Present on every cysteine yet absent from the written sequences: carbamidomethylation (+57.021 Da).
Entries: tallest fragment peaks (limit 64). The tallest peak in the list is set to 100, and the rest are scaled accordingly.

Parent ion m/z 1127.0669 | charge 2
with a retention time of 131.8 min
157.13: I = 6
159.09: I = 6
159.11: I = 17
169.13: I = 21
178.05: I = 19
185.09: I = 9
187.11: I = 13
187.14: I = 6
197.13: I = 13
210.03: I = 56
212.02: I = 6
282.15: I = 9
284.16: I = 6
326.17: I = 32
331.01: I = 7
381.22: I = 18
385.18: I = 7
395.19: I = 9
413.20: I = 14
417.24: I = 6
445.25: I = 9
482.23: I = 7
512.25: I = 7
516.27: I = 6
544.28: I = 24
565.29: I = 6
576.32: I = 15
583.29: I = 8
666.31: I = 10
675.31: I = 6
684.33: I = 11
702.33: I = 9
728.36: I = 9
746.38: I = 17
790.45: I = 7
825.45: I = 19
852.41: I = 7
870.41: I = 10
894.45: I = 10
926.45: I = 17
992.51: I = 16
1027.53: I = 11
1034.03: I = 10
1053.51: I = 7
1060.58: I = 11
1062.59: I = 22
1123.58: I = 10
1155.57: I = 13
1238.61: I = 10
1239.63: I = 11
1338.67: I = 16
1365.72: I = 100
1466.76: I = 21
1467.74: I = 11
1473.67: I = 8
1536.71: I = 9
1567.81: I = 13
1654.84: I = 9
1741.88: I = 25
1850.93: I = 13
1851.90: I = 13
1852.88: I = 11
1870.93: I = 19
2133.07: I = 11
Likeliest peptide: SVPVESSTTPLYNRGFTIGLD
Conf.: strong
Mods: none | Monoisotopic mass: 2252.1325 Da | Error: -5.9 ppm | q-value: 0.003 | Neutral mass: 2252.119 Da | Specificity: one end was not made by the enzyme
Interpreted peaks: 159.11: a2, 187.11: b2, 284.16: b3, 326.17: PVE internal, 413.20: PVES internal, 417.24: y4, 870.41: b9-H2O, 992.51: y9, 1034.03: y19²⁺, 1155.57: y10, 1365.72: y12, 1466.76: y13, 1567.81: y14, 1654.84: y15, 1741.88: y16, 1852.88: y17-H2O, 1870.93: y17

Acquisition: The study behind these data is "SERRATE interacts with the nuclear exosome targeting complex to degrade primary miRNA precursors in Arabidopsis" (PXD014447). Source species: Arabidopsis thaliana. The digesting enzyme was trypsin. Acquired on Q Exactive.